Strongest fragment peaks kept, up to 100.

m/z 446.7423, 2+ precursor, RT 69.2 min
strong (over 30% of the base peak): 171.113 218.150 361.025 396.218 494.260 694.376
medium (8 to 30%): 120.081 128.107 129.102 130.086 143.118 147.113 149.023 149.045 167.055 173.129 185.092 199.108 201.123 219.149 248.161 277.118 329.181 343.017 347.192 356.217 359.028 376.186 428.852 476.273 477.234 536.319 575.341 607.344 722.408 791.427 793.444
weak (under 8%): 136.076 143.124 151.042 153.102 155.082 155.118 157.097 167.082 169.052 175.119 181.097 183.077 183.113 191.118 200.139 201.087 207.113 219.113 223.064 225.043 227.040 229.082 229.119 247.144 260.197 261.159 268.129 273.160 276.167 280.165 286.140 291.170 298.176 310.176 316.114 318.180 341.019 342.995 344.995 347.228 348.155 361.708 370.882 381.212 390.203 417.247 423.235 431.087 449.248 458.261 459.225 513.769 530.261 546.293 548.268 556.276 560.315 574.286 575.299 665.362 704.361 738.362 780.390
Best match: TPSIFEAK - 99%
Modified residues: none
Monoisotopic mass: 891.4702 Da
Mass error: -0.2 ppm
Share of listed intensity explained: 50%
Bonds covered: 7 of 7
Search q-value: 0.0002
Source protein: Aspartate amino transferase (NAMH_0469, B9L8C9)
Position in protein: 224-231
Observed mass: 891.470 Da
Annotated peaks:
mz,ion
120.081,immonium F
129.102,y1-H2O
130.086,y1-NH3
147.113,y1
157.097,internal PS-CO
167.082,internal PS-H2O
171.113,a2
181.097,b2-H2O
183.077,internal EA-H2O
185.092,internal PS
199.108,b2
200.139,y2-H2O
201.087,internal EA
201.123,y2-NH3
218.150,y2
261.159,internal IF
268.129,b3-H2O
277.118,internal FE
280.165,internal PSI-H2O
286.140,b3
298.176,internal PSI
329.181,y3-H2O
347.192,y3
348.155,internal FEA
381.212,b4-H2O
390.203,internal IFE
396.218,y7 2+
477.234,y4-NH3
494.260,y4
546.293,b5
574.286,internal PSIFE
607.344,y5
694.376,y6
791.427,y7

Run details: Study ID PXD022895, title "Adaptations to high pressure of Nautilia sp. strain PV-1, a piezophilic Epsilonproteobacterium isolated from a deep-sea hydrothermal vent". The biological source of the sample is Nautilia sp. PV-1. The study examines how hydrostatic pressure affects protein expression in a piezophilic, thermophilic, chemolithoautotrophic deep-sea vent bacterium. Cells were grown in a high-pressure continuous culture at high pressure (20 MPa) and low pressure, and in low-pressure batch culture, and compared by label-free spectral-counting proteomics with two biological and two technical replicates. Cells lysed in Laemmli buffer with sonication and urea, SDS-PAGE gel bands trypsin-digested, peptides desalted on a precolumn and separated on a 75 µm nano column; label-free spectral counting on Q Exactive HF with nanoelectrospray. The sample: strain: PV-1; material: cells; genome: NZ_CP026530. The digest was prepared with trypsin. Recorded on Q Exactive HF.